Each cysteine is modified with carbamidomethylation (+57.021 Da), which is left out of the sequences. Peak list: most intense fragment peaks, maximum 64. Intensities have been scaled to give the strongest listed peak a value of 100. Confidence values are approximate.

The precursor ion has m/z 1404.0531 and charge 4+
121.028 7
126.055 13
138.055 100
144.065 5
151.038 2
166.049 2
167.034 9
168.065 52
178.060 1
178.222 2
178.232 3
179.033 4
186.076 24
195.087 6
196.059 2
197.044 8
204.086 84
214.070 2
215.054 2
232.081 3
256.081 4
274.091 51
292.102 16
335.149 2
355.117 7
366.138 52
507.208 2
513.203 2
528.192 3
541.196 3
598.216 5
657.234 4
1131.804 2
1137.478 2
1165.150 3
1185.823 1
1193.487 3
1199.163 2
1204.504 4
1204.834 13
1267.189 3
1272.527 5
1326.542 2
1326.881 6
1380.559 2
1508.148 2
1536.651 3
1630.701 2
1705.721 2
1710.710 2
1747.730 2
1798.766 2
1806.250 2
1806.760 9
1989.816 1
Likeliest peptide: not identified

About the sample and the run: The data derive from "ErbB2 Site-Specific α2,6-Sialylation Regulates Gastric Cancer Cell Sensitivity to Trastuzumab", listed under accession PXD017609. This one is from Homo sapiens. Experimental condition: material: ErbB2 immunoprecipitate, gel band. Protease: trypsin. Fragmentation: HCD; instrument: Orbitrap Fusion.